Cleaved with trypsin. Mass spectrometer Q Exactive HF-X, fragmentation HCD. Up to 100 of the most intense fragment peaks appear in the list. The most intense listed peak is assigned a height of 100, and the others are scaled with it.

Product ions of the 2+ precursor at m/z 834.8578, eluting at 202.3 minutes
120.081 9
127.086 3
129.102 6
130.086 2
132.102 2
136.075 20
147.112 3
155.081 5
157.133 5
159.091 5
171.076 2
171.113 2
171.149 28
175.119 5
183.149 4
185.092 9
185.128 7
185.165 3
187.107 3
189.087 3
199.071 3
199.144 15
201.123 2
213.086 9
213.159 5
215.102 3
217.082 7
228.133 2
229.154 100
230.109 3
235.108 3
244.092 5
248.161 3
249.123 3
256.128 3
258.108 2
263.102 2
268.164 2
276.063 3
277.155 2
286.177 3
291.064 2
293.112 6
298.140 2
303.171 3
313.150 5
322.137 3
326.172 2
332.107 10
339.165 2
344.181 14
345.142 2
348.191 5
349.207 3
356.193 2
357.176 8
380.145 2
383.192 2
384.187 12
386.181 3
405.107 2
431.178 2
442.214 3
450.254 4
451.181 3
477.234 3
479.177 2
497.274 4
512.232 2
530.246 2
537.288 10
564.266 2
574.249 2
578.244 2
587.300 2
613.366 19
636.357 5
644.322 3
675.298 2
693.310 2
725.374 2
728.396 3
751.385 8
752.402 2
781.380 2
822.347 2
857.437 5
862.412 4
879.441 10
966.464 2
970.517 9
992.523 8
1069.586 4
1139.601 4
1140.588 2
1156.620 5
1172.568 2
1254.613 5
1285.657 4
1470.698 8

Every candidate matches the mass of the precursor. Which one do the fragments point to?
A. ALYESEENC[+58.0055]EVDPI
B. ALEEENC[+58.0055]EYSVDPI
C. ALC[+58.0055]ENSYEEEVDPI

Candidate A: ALYESEENC[+58.0055]EVDPI. Counting the matched b and y ions gives 9 for A, 4 for B and 4 for C.

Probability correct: 0.90
Fragment matches: {"y1": 132.102, "imm. Y": 136.075, "a2": 157.133, "b2": 185.128, "y2": 229.154, "y3-H2O": 326.172, "y3": 344.181, "b3": 348.191, "int. YES": 380.145, "int. ENC[+58.0055]": 405.107, "b4": 477.234, "b5": 564.266, "b6-H2O": 675.298, "b6": 693.310, "b7": 822.347}